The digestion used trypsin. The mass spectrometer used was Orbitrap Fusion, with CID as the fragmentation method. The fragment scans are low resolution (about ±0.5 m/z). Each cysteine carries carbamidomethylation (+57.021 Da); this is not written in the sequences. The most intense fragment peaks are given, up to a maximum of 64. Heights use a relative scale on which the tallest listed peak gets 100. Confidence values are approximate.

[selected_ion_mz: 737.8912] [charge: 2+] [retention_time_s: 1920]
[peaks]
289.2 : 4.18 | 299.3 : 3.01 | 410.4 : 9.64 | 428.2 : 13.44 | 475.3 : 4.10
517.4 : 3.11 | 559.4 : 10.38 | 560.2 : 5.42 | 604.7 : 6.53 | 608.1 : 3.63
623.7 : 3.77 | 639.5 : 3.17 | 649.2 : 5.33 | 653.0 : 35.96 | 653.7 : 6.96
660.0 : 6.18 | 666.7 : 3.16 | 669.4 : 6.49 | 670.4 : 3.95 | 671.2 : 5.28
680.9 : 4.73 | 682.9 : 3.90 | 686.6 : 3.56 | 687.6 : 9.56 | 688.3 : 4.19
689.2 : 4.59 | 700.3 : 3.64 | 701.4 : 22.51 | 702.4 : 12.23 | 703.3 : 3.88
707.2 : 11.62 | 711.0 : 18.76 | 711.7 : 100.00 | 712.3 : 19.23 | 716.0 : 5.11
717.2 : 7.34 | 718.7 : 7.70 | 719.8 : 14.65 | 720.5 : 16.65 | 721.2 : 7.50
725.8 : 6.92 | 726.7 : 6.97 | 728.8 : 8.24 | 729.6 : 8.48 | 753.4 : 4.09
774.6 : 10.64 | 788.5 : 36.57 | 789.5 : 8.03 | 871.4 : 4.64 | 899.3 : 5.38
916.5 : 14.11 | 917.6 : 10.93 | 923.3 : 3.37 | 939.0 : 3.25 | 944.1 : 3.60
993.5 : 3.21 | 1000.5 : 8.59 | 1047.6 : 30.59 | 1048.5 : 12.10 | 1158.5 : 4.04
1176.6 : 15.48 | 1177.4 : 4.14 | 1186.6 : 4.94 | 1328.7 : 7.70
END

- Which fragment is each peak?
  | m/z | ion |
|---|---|
| 289.2 | y3 |
| 475.3 | y5 |
| 701.4 | y7 |
| 788.5 | y8 |
| 916.5 | y9 |
| 1047.6 | y10 |
| 1176.6 | y11 |
| 653.0 | y12^2+ |
| 299.3 | b3 |
| 428.2 | b4 |
| 559.4 | b5 |
| 774.6 | b7 |
| 871.4 | b8 |
| 1000.5 | b9 |
| 1186.6 | b11 |
| 1328.7 | b13 |
| 410.4 | b4-H2O |
| 669.4 | b6-H2O |
| 728.8 | parent-H2O^2+ |
| 702.4 | y7 isotope |
| 789.5 | y8 isotope |
| 1048.5 | y10 isotope |

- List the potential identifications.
  * GLKEMQSPESVAAK | 99%